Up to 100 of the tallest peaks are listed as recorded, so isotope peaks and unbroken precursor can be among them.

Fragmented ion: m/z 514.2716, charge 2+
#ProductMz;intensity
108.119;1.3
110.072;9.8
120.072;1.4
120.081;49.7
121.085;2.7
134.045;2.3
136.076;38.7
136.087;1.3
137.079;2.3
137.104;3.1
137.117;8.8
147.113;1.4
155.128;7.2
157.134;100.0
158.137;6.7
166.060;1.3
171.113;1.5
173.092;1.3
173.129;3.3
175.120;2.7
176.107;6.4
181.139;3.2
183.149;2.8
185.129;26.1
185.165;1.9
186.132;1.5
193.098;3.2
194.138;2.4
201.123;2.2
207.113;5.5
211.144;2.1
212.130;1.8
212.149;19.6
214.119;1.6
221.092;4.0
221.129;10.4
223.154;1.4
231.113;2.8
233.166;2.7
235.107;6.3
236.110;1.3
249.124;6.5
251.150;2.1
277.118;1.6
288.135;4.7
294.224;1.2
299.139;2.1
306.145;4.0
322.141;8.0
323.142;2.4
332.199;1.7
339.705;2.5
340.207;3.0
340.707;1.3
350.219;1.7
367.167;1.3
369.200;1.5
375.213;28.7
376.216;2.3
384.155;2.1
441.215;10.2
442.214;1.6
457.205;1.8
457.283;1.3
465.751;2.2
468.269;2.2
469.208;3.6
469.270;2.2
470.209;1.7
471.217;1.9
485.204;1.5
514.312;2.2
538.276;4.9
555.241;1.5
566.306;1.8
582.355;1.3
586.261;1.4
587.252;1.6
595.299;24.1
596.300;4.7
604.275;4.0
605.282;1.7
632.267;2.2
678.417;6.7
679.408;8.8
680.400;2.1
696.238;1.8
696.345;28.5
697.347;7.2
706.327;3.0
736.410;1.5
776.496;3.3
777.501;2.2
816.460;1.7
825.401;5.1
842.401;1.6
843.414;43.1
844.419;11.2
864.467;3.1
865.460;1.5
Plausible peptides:
- AIFTGYYGK[Label:13C(6)15N(2)] [99%]
Modified residues: a heavy SILAC label on K9
Monoisotopic mass: 1026.5266 Da
Cleavages seen: 7 of 8
Source protein: 2',3'-cyclic-nucleotide 3'-phosphodiesterase (CNP, P09543)
Taxon: Homo sapiens
Observed mass: 1026.529 Da
Peaks accounted for:
- imm. F, 120.081
- imm. F isotope, 121.085
- imm. Y, 136.076
- imm. Y isotope, 137.079
- y1-H2O, 137.117
- y1, 155.128
- a2, 157.134
- a2 isotope, 158.137
- b2, 185.129
- b2 isotope, 186.132
- int(GY-CO), 193.098
- y2-H2O, 194.138
- y2, 212.149
- int(GY), 221.092
- int(FT-CO), 221.129
- int(FT-H2O), 231.113
- int(FT), 249.124
- int(FTG-H2O), 288.135
- int(FTG), 306.145
- int(TGY), 322.141
- int(TGY) isotope, 323.142
- b3, 332.199
- y3, 375.213
- y3 isotope, 376.216
- int(GYY), 384.155
- int(FTGY), 469.208
- int(FTGY) isotope, 470.209
- int(TGYY), 485.204
- y4, 538.276
- y5, 595.299
- y5 isotope, 596.300
- y6, 696.345
- y6 isotope, 697.347
- y7-H2O, 825.401
- y7, 843.414
- y7 isotope, 844.419

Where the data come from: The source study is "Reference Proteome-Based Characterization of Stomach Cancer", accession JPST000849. Sample species: Homo sapiens. Conditions of this sample: strain: SNU-1; material: cells; health: stomach cancer; fraction: fraction 7. The enzyme used for digestion was trypsin. Instrument used: Q Exactive. Fragmentation used: HCD.